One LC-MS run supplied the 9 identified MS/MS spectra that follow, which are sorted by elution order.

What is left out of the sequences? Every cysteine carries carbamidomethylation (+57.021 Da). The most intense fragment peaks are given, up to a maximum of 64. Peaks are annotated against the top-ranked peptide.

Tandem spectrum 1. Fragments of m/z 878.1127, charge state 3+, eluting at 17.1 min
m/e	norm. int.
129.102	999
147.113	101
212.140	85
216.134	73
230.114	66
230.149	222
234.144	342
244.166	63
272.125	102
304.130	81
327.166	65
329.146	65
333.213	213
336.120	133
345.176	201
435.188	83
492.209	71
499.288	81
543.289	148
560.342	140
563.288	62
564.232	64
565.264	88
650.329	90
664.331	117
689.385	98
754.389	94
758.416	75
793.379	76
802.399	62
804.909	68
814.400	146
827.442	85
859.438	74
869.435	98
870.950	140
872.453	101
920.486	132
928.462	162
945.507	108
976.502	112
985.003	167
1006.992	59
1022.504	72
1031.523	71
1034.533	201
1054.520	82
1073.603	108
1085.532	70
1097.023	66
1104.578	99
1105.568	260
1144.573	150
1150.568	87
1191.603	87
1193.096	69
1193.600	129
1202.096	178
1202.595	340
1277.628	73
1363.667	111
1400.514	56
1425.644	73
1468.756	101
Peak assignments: 147.11 y1, 234.14 y2, 333.21 y3, 560.34 y6, 689.39 y7, 945.51 y9, 1073.60 y10, 1468.76 y13, 827.44 y15^2+, 870.95 y16^2+, 920.49 y17^2+, 985.00 y18^2+, 1034.53 y19^2+, 1144.57 y21^2+, 1202.10 y22^2+, 230.15 b2, 345.18 b3, 565.26 b5, 664.33 b6, 793.38 b7, 1150.57 b21^2+, 129.10 y1-H2O, 216.13 y2-H2O, 928.46 y9-NH3, 976.50 y18-NH3^2+, 1193.10 y22-H2O^2+, 1193.60 y22-NH3^2+, 212.14 b2-H2O, 327.17 b3-H2O, 1191.60 b22-NH3^2+, 872.45 p-NH3^3+, 336.12 int. DGY, 435.19 int. DGYV, 1202.60 y22^2+ iso1
Ranked matches: {"TKDGYVEVSGKHEEKQQEGGIVSK": "99%"}
Modifications: none
Calculated mass: 2631.3140 Da
Precursor mass error: +0.9 ppm
From protein: Heat shock protein beta-8 (HSPB8, Q9UJY1)

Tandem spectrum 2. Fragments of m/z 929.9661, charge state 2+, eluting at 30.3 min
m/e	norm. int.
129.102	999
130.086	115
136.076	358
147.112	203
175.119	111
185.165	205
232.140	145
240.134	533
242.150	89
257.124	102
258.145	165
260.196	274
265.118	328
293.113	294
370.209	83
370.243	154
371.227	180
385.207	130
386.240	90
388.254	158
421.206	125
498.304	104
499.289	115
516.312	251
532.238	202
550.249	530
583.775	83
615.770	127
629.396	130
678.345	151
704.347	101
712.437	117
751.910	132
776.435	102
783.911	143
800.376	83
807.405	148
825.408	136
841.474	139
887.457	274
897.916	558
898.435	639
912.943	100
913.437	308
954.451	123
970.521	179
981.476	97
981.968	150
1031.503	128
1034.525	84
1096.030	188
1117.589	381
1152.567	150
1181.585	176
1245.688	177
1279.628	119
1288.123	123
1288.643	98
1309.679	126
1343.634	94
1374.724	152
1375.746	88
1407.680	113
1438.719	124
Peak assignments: 147.11 y1, 260.20 y2, 388.25 y3, 516.31 y4, 629.40 y5, 776.44 y6, 1034.53 y8, 1181.59 y9, 1309.68 y10, 1438.72 y11, 783.91 y12^2+, 293.11 b2, 421.21 b3, 550.25 b4, 678.35 b5, 825.41 b6, 954.45 b7, 615.77 b9^2+, 800.38 b12^2+, 129.10 y1-H2O, 130.09 y1-NH3, 370.24 y3-H2O, 371.23 y3-NH3, 498.30 y4-H2O, 499.29 y4-NH3, 712.44 y6-CH4SO, 841.47 y7-CH4SO, 887.46 y7-H2O, 970.52 y8-CH4SO, 1117.59 y9-CH4SO, 1245.69 y10-CH4SO, 1374.72 y11-CH4SO, 751.91 y12-CH4SO^2+, 532.24 b4-H2O, 807.41 b6-H2O, 1407.68 b11-CH4SO, 265.12 a2, 240.13 int. EK-H2O, 242.15 int. IQ, 257.12 int. QQ, 258.15 int. EK, 370.21 int. IQQ, 386.24 int. KEK, 136.08 imm Y
Ranked matches: {"YEKEKFEEM(+15.99)IQQIK": "99%"}
Modifications: oxidation on M9
Calculated mass: 1857.9183 Da
Precursor mass error: -0.3 ppm
From protein: T-complex protein 1 subunit epsilon (CCT5, P48643)

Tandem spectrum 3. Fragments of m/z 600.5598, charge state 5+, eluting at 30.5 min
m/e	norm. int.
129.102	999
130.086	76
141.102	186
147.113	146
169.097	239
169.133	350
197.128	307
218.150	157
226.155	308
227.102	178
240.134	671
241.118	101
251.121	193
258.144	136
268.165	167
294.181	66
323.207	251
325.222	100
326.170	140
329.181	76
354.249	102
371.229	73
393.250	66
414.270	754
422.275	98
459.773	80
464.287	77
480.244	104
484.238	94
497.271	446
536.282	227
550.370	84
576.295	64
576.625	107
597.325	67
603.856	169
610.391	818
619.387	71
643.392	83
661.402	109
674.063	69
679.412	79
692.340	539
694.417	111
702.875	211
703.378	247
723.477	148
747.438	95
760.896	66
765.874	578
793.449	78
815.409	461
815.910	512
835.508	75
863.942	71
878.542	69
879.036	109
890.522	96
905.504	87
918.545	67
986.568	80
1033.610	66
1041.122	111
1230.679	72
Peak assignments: 147.11 y1, 218.15 y2, 414.27 y4, 610.39 y6, 723.48 y7, 603.86 y11^2+, 878.54 y16^2+, 1041.12 y19^2+, 694.42 y19^3+, 258.14 b2, 497.27 b5, 918.55 b9, 459.77 b9^2+, 129.10 y1-H2O, 130.09 y1-NH3, 240.13 b2-H2O, 241.12 b2-NH3, 169.10 b3-H2O^2+, 480.24 b5-NH3, 268.17 int. PVA, 294.18 int. PVP, 323.21 int. PPK, 325.22 int. PKV, 326.17 int. VPE, 354.25 int. PKK, 371.23 int. EKI, 393.25 int. PVPV, 422.28 int. PPKV, 464.29 int. PVPVA, 484.24 int. PEEK, 550.37 int. PKKPV, 597.33 int. PEEKI, 679.41 int. PEVPKK
Ranked matches: {"KEPAAPPKVPEVPKKPVPEEKIPVPVAK": "90%"}
Modifications: none
Calculated mass: 2997.7631 Da
Precursor mass error: -0.1 ppm
From protein: Titin (TTN, Q8WZ42)

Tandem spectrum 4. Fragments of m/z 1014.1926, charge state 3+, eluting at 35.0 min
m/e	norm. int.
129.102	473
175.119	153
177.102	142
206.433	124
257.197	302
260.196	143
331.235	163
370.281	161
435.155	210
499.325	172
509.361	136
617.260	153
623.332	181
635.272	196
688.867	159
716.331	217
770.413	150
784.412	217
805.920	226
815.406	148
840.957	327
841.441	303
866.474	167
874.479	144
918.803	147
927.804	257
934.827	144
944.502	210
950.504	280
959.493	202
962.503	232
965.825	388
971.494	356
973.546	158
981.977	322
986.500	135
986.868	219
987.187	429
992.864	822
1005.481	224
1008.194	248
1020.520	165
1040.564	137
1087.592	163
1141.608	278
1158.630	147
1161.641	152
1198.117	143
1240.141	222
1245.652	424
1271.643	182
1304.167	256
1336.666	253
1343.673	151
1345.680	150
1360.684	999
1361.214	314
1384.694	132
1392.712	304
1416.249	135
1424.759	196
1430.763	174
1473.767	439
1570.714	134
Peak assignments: 260.20 y2, 331.24 y3, 973.55 y8, 1087.59 y9, 1158.63 y10, 1245.65 y11, 623.33 y11^2+, 1360.68 y12, 1473.77 y13, 805.92 y14^2+, 841.44 y15^2+, 962.50 y17^2+, 1198.12 y21^2+, 1271.64 y22^2+, 1392.71 y24^2+, 257.20 b2, 129.10 b2^2+, 370.28 b3, 499.33 b4, 874.48 b7, 1430.76 b12, 784.41 b13^2+, 840.96 b14^2+, 1141.61 y10-NH3, 1343.67 y12-NH3, 992.86 p-CH4SO^3+, 1008.19 p-H2O^3+
Ranked matches: {"KKLEM(+15.99)DLKDLEAHIDSANKNRDEAIK": "99%"}
Modifications: oxidation on M5
Calculated mass: 3039.5659 Da
Precursor mass error: -3.3 ppm
From protein: Myosin-9 (MYH9, P35579)

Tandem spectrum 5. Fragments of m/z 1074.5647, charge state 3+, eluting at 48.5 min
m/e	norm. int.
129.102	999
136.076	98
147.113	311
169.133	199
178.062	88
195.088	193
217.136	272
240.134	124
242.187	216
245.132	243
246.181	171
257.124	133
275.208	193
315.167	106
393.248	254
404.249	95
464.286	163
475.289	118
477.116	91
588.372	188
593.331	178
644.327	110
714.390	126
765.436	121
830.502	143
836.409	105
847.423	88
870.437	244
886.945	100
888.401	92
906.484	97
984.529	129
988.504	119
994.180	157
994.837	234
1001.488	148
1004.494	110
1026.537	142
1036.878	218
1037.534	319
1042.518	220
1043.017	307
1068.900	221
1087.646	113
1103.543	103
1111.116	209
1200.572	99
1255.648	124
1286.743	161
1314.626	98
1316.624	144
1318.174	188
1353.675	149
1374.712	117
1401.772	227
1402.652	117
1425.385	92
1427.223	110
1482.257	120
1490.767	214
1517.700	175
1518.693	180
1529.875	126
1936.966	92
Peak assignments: 147.11 y1, 275.21 y2, 404.25 y3, 475.29 y4, 588.37 y5, 830.50 y7, 1087.65 y9, 1286.74 y11, 1401.77 y12, 1529.88 y13, 765.44 y13^2+, 1111.12 y19^2+, 1490.77 y26^2+, 994.18 y26^3+, 1036.88 y27^3+, 242.19 b2, 644.33 b6, 1001.49 b9, 129.10 y1-H2O, 1482.26 y26-NH3^2+, 1068.90 p-NH3^3+, 315.17 int. KDA, 136.08 imm Y
Ranked matches: {"LKGTEDELDKYSEALKDAQEKLELAEKK": "90%"}
Modifications: none
Calculated mass: 3220.6715 Da
Precursor mass error: +0.2 ppm

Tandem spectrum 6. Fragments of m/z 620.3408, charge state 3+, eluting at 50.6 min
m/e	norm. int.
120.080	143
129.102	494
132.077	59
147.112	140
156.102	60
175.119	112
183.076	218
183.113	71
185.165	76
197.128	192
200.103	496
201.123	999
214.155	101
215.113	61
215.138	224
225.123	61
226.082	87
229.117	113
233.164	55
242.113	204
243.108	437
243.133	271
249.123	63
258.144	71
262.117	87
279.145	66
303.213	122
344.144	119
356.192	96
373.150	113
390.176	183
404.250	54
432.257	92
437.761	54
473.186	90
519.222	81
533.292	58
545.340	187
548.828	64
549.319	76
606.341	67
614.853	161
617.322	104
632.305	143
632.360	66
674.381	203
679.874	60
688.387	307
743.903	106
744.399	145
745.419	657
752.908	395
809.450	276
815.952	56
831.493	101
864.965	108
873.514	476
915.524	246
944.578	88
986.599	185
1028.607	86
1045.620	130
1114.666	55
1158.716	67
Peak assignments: 147.11 y1, 303.21 y2, 432.26 y3, 545.34 y4, 674.38 y5, 745.42 y6, 873.51 y7, 986.60 y8, 1114.67 y9, 614.85 y10^2+, 688.39 y11^2+, 752.91 y12^2+, 809.45 y13^2+, 242.11 b2, 129.10 y1-H2O, 548.83 y9-H2O^2+, 549.32 y9-NH3^2+, 606.34 y10-NH3^2+, 679.87 y11-NH3^2+, 743.90 y12-H2O^2+, 744.40 y12-NH3^2+, 864.97 y14-NH3^2+, 356.19 int. NQI, 390.18 int. FNQ, 519.22 int. EFNQ, 120.08 imm F
Ranked matches: {"(+42.01)-AQLEFNQIKAEIERK": "99%"}
Modifications: acetylation on the N-terminus
Calculated mass: 1857.9949 Da
Precursor mass error: +3.1 ppm

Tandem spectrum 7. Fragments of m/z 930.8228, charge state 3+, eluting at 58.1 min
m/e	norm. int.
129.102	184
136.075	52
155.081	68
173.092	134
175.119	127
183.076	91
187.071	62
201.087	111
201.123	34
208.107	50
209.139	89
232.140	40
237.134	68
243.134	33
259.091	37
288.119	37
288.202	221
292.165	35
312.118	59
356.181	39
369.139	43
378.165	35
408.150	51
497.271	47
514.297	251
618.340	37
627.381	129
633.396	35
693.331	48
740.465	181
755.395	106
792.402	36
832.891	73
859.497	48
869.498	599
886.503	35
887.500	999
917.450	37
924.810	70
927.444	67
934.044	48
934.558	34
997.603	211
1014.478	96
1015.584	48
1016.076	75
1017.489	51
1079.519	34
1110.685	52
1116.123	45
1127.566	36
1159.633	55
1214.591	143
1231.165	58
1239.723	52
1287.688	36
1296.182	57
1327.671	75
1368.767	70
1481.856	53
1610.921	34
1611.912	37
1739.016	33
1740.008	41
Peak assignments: 175.12 y1, 288.20 y2, 514.30 y4, 627.38 y5, 740.47 y6, 997.60 y8, 1110.69 y9, 1239.72 y10, 1368.77 y11, 1481.86 y12, 934.04 y15^2+, 1015.58 y16^2+, 1231.17 y21^2+, 201.09 b2, 497.27 y4-NH3, 183.08 b2-H2O, 312.12 b3-H2O, 369.14 b4-H2O, 173.09 a2, 924.81 p-H2O^3+, 187.07 int. EG, 243.13 int. EI, 259.09 int. EE, 288.12 int. SAE, 292.17 int. YK, 136.08 imm Y, 1016.08 y16^2+ iso1
Ranked matches: {"EAEGSSAEYKKEIEELKELLPEIR": "99%"}
Modifications: none
Calculated mass: 2789.4335 Da
Precursor mass error: +4.7 ppm
From protein: Nuclear autoantigenic sperm protein (NASP, P49321)

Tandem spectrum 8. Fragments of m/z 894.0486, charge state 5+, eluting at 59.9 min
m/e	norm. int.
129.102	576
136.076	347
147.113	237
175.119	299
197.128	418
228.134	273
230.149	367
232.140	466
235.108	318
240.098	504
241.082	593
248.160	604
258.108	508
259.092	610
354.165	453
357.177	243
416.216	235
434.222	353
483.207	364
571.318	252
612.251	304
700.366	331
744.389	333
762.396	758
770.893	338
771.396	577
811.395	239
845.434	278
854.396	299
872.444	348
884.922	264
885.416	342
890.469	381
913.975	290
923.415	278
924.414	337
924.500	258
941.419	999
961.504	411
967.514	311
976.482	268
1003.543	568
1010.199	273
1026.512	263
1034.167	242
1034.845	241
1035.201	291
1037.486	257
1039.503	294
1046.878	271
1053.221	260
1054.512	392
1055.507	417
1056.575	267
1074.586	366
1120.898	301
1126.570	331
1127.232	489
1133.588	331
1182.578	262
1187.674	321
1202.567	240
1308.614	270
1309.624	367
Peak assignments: 147.11 y1, 248.16 y2, 434.22 y4, 762.40 y7, 890.47 y8, 1003.54 y9, 1074.59 y10, 1187.67 y11, 354.17 b3, 483.21 b4, 612.25 b5, 854.40 b7, 941.42 b8, 1054.51 b9, 1182.58 b10, 129.10 y1-H2O, 230.15 y2-H2O, 416.22 y4-H2O, 744.39 y7-H2O, 872.44 y8-H2O, 1056.58 y10-H2O, 923.42 b8-H2O, 1037.49 b9-NH3, 197.13 a2, 1026.51 a9, 357.18 int. NLE, 1055.51 b9 iso1
Ranked matches: {"(-17.03)-QLEEEKNSLQEQQEEEEEARKNLEKQVLALQSQLADTK": "90%"}
Modifications: cyclisation to pyroglutamate on the N-terminus
Calculated mass: 4465.2096 Da
Precursor mass error: -0.7 ppm
From protein: Myosin-10 (MYH10, P35580)

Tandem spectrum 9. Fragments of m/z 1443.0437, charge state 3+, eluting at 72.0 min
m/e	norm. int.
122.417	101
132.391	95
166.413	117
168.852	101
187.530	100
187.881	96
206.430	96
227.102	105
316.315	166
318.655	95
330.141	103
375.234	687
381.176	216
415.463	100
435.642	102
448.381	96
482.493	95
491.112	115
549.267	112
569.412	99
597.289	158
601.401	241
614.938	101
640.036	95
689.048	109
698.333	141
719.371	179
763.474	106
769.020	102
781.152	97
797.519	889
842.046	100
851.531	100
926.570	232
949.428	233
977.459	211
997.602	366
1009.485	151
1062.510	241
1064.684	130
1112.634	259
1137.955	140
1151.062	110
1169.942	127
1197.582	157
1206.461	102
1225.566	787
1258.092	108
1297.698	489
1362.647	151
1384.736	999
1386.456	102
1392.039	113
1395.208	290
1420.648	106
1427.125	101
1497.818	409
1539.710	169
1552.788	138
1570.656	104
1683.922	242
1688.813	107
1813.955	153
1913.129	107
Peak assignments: 375.23 y3, 601.40 y5, 797.52 y7, 926.57 y8, 997.60 y9, 1112.63 y10, 1297.70 y12, 1384.74 y13, 1497.82 y14, 1683.92 y15, 1395.21 y26^2+, 719.37 b6, 949.43 b8, 1062.51 b9, 1225.57 b10, 1258.09 b23^2+, 1420.65 b12-NH3, 1197.58 a10, 227.10 int. PE, 381.18 int. PGPE, 549.27 int. PGPEPA, 597.29 int. PALEAD
Ranked matches: {"KSDLFQDDLYPDTPGPEPALEADEWLSGQDAEPVLISLR": "90%"}
Modifications: none
Calculated mass: 4326.0856 Da
Precursor mass error: +5.5 ppm
From protein: Coronin-6 (CORO6, Q6QEF8)

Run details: Sample source (organism): Homo sapiens. The enzyme used for digestion was trypsin. Fragmented by HCD.